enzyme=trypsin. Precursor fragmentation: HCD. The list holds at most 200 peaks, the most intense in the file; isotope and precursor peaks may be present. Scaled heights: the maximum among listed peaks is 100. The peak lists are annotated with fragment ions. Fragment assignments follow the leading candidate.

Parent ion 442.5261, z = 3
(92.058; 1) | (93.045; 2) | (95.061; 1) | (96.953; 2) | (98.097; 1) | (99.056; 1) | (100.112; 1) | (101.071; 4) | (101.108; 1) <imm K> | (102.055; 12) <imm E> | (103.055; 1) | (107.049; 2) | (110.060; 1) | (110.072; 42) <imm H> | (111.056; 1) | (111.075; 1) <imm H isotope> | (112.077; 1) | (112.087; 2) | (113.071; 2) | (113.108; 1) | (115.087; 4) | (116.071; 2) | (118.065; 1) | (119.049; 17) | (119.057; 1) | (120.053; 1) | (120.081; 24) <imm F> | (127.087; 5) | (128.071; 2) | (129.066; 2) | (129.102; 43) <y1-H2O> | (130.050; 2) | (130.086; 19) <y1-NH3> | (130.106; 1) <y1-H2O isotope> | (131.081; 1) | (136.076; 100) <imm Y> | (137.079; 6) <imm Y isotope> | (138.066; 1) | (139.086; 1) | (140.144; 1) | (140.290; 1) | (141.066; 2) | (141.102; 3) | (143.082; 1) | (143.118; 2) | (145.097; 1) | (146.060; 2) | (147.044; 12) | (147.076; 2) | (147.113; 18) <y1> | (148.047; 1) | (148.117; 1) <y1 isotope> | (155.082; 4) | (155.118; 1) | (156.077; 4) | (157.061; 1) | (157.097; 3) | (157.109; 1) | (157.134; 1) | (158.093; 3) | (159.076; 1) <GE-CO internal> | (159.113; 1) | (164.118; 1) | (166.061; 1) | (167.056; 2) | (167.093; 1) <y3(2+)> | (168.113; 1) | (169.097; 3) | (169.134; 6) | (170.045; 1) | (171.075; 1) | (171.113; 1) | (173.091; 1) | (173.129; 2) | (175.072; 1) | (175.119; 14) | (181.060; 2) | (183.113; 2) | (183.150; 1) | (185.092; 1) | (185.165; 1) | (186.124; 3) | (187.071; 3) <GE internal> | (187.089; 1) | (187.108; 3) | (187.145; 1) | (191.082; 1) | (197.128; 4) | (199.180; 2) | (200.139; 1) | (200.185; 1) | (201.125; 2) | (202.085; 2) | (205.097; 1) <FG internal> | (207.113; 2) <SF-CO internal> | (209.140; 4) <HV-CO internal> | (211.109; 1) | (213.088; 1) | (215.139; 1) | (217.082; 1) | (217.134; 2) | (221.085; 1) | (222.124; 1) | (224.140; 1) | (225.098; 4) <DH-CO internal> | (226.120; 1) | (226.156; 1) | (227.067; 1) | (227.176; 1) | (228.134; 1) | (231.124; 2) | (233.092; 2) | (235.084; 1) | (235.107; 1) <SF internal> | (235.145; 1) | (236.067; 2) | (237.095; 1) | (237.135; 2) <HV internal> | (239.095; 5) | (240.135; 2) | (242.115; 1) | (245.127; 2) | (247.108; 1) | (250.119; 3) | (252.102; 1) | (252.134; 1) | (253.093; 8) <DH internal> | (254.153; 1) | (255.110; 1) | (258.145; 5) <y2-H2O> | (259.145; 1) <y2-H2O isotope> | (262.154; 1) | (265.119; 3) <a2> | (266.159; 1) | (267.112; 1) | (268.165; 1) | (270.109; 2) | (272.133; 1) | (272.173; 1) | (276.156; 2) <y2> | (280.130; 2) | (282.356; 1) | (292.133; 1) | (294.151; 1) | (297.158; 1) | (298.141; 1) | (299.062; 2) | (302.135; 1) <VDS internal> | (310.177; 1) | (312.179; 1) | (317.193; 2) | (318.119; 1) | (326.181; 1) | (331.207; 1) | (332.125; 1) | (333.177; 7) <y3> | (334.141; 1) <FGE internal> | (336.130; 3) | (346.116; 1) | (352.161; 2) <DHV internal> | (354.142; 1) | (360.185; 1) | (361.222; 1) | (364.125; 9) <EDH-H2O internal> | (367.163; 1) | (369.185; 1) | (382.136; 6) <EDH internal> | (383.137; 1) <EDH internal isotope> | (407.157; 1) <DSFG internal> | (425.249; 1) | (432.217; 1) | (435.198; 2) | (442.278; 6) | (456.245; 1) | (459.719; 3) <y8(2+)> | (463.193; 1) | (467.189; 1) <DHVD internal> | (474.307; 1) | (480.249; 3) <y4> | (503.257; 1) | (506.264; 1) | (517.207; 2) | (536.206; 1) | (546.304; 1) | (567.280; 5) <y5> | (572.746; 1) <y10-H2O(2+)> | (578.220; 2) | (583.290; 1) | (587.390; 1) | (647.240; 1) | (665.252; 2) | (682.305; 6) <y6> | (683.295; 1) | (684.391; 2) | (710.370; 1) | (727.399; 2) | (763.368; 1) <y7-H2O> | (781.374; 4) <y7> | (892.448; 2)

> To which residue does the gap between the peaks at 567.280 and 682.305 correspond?
The spacing comes out at 115.025. That corresponds to aspartate (D), residue mass 115.027.

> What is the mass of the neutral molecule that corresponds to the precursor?
The value is 1324.556 Da, the product of (m/z − 1.00728) and 3.

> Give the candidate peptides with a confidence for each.
  YEDHVDSFGEK | very high, 99%

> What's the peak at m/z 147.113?
The signal at m/z 147.113 is annotated y1: the last residue (K), charge 1+.

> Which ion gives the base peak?
m/z 136.076: imm Y, the immonium ion of tyrosine.

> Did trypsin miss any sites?
Missed sites: 0.

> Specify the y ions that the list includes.
y1, y2, y3, y4, y5, y6, y7 and y8.